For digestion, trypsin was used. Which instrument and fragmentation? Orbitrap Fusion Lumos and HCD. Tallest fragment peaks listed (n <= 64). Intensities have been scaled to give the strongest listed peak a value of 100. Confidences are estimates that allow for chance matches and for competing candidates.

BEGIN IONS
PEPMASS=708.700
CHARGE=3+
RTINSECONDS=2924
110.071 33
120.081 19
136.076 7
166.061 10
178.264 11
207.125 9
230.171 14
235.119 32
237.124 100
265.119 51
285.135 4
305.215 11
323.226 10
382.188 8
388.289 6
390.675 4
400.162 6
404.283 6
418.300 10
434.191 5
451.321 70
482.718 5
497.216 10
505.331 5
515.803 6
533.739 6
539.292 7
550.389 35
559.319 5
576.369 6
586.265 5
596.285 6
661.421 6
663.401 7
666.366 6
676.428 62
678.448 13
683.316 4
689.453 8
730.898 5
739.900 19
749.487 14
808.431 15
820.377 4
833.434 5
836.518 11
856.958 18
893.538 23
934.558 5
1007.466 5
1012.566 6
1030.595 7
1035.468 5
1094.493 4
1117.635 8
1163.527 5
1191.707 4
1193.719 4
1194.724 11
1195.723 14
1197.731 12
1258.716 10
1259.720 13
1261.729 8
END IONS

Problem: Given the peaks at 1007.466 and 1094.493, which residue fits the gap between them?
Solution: The separation is 87.027, consistent with serine (S) at residue mass 87.032.

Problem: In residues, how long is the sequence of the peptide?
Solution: 16 residues.

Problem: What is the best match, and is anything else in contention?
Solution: TYFPHFDVSHGSAQVK[+304.2071]
P(correct): 99%

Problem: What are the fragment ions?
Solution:
110.071  H immonium
120.081  F immonium
136.076  Y immonium
207.125  int(PH-CO)
235.119  int(PH)
237.124  a2
265.119  b2
285.135  int(HF)
305.215  cleaved tag
382.188  int(FPH)
400.162  int(HFD)
451.321  y1
497.216  int(PHFD)
515.803  y7++
550.389  y2
559.319  y8++
596.285  int(PHFDV)
661.421  y3-NH3
666.366  y10++
678.448  y3
683.316  int(PHFDVS)
730.898  y11-H2O++
739.900  y11++
749.487  y4
808.431  y12++
836.518  y5
856.958  y13++
893.538  y6
1007.466  b8
1030.595  y7
1094.493  b9
1117.635  y8

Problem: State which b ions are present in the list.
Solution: b2, b8 and b9.

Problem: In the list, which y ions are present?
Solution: y1, y2, y3, y4, y5, y6, y7, y8, y10, y11, y12 and y13.